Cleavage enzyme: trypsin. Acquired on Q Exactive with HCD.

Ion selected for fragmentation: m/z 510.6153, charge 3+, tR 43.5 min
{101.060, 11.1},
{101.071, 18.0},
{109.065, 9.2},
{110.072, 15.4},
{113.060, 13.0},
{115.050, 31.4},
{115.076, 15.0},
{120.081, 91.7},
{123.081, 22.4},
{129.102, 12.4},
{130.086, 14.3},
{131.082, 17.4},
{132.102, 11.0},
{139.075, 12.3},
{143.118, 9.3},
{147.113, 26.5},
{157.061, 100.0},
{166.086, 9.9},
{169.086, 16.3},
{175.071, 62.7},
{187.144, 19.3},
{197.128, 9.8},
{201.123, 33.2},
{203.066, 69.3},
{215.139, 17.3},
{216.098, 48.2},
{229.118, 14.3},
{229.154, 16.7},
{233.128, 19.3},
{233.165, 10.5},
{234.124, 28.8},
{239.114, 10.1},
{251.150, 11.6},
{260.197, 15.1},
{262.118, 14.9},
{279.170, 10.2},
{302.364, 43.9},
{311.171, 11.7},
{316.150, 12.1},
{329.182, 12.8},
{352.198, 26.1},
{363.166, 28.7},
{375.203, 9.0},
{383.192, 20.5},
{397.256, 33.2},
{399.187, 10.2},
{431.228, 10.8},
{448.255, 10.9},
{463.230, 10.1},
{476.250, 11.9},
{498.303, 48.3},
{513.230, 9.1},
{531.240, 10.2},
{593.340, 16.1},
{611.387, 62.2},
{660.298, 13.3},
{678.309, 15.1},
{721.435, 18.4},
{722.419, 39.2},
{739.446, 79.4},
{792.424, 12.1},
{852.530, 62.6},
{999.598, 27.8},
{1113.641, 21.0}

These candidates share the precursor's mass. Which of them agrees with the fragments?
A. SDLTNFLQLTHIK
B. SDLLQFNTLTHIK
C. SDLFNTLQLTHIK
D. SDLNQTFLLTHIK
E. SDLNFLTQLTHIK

Choose A, SDLTNFLQLTHIK.

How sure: firm
Peaks accounted for:
imm. Q	101.071
imm. H	110.072
imm. F	120.081
y(1)-H2O	129.102
y(1)-NH3	130.086
y(1)	147.113
a(2)	175.071
internal-LT-CO	187.144
internal-LT-H2O	197.128
internal-DL-CO	201.123
b(2)	203.066
internal-LT	215.139
internal-TN	216.098
internal-DL	229.118
internal-NF-CO	234.124
internal-TH	239.114
internal-HI	251.150
y(2)	260.197
internal-NF	262.118
internal-LTN-H2O	311.171
b(3)	316.150
internal-LTN	329.182
internal-LTH	352.198
internal-TNF	363.166
internal-NFL	375.203
y(3)	397.256
b(4)-H2O	399.187
internal-LTNF	476.250
y(4)	498.303
b(5)-H2O	513.230
b(5)	531.240
y(5)	611.387
b(6)-H2O	660.298
b(6)	678.309
y(6)-H2O	721.435
y(6)-NH3	722.419
y(6)	739.446
y(7)	852.530
y(8)	999.598
y(9)	1113.641